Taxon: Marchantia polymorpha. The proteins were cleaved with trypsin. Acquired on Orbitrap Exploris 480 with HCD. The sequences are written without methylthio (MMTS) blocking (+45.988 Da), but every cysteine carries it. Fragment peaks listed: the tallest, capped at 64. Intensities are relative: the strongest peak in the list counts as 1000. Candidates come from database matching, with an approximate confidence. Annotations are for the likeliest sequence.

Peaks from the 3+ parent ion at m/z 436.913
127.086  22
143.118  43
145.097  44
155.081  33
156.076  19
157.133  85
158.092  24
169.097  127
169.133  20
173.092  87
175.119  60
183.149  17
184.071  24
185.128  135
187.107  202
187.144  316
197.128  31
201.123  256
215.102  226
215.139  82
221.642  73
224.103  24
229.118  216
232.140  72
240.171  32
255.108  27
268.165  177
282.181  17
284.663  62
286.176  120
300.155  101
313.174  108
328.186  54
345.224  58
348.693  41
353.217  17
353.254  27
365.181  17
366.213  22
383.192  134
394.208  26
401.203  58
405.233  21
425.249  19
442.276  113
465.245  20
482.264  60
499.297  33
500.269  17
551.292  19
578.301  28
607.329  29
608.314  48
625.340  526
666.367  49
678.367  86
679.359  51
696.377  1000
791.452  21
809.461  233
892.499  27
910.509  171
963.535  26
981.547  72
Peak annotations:
ion	m/z
y1 +R	175.119
y2 +G	232.140
y3 +L	345.224
y4 +P	442.276
y4++	221.642
y5 +G	499.297
y6++ +S(-h2o)	284.663
y7 +G	625.340
y7++	313.174
y8 +A	696.377
y8++	348.693
y9 +I	809.461
y9++	405.233
y10 +T	910.509
y11 +A	981.547
b2 +VD	215.102
b3 +L	328.186
b5 +AT	500.269
y1-NH3	158.092
y4-NH3	425.249
y6-NH3	551.292
y7-H2O	607.329
y7-NH3	608.314
y8-H2O	678.367
y9-H2O	791.452
y10-H2O	892.499
y11-H2O	963.535
b5-H2O	482.264
a2	187.107
int GP-CO	127.086
int AT-CO	145.097
int GP	155.081
int LA-CO	157.133
int AT	173.092
int GS(-h2o)G	184.071
int LA	185.128
int TI-CO	187.144
int TI-H2O	197.128
int DL-CO	201.123
int TI	215.139
int S(-h2o)GP	224.103
int DL	229.118
int AGS(-h2o)G	255.108
int GPL	268.165
int LAT	286.176
int DLA	300.155
int DLAT	401.203
Sequence: VDLATIAGS(-h2o)GPLGR
Posterior probability: 90%
Chemical formula: C57H97N17O18 | Explained intensity: 89% | Cleavages seen: 12 of 13 | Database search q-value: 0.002 | Measured neutral mass: 1307.717 Da | Residues whose order the peaks leave open: V1-D2